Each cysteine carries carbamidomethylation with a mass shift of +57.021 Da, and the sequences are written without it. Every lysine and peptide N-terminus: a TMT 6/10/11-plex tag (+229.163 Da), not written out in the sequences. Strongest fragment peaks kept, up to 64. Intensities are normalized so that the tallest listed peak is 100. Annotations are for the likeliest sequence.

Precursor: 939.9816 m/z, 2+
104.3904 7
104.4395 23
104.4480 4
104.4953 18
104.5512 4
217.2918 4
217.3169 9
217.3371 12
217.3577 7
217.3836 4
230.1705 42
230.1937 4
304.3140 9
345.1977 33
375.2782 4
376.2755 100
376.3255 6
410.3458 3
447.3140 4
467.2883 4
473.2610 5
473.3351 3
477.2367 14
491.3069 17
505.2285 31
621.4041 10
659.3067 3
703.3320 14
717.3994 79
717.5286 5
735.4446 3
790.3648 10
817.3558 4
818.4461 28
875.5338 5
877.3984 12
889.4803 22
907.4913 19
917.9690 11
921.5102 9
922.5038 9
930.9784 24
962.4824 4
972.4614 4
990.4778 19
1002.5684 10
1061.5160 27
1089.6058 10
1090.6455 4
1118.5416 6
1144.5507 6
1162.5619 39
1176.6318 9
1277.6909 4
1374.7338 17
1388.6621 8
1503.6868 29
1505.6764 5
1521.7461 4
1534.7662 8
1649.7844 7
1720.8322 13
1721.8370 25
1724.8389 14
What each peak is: 376.2755 y1; 491.3069 y2; 717.3994 y4; 818.4461 y5; 889.4803 y6; 1002.5684 y7; 1089.6058 y8; 1176.6318 y9; 1277.6909 y10; 1374.7338 y11; 1534.7662 y12; 345.1977 b1; 505.2285 b2; 703.3320 b4; 790.3648 b5; 877.3984 b6; 990.4778 b7; 1061.5160 b8; 1162.5619 b9; 1388.6621 b11; 1503.6868 b12; 972.4614 b7-H2O; 1144.5507 b9-H2O; 477.2367 a2; 962.4824 a7; 930.9784 parent-H2O++; 230.1705 cleaved tag
Likeliest peptide: DCPTSSLATPEDK (high, 99%)
Mods: only the fixed ones
Molecular formula: C73[13C]8H133N17[15N]2O29S
Monoisotopic mass: 1877.9446 Da
Precursor mass error: +2.1 ppm
Matched intensity: 68%
Backbone bonds with an ion: 11 of 12
Peptide ends: one end was not made by the enzyme
Order not shown by the fragments: P10-E11

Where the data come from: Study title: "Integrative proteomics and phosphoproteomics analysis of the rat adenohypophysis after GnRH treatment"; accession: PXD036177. Organism(s): Rattus norvegicus. Conditions of this sample: material: adenohypophysis; multiplexed conditions: negative control and GnRH (gonadorelin) treated. The enzyme used for digestion was trypsin. Acquisition: HCD on Q Exactive HF.